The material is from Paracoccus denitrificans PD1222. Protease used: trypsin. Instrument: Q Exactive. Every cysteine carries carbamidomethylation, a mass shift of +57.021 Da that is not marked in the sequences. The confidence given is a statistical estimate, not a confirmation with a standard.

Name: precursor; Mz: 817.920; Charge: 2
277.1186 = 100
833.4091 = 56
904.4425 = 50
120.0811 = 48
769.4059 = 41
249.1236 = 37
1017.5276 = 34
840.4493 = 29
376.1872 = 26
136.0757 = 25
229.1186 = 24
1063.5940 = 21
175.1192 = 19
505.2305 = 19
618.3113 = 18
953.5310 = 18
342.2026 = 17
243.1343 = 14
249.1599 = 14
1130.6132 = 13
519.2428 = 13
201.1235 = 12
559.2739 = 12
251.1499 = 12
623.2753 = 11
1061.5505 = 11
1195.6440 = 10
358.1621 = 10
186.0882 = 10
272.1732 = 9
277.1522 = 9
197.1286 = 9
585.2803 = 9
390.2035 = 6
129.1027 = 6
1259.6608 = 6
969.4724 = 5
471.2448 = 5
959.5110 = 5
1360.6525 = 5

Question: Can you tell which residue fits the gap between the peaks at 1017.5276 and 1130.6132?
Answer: The residue mass of leucine or isoleucine (L/I) is 113.0841, which matches the gap of 113.0856.

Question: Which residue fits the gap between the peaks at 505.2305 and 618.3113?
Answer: The step is 113.0808; leucine or isoleucine (L/I) has residue mass 113.0841 and matches it.

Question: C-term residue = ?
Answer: Residue: lysine (K).

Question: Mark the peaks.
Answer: 623.28 y5; 833.41 y7 +PI; 904.44 y8 +A; 1017.53 y9 +I; 1130.61 y10 +L; 1259.66 y11 +E; 277.12 b2 +FE; 376.19 b3 +V; 505.23 b4 +E; 618.31 b5 +L; 129.10 y1-H2O; 559.27 y5-CH4SO; 769.41 y7-CH4SO; 840.45 y8-CH4SO; 953.53 y9-CH4SO; 249.12 a2; 201.12 int EV-CO; 229.12 int EV; 243.13 int EL; 342.20 int VEL; 358.16 int EVE; 471.24 int EVEL; 120.08 imm. F

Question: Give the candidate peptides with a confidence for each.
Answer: FEVELIAPIAM(ox)EEK, high

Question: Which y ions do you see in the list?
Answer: y5, y7, y8, y9, y10 and y11.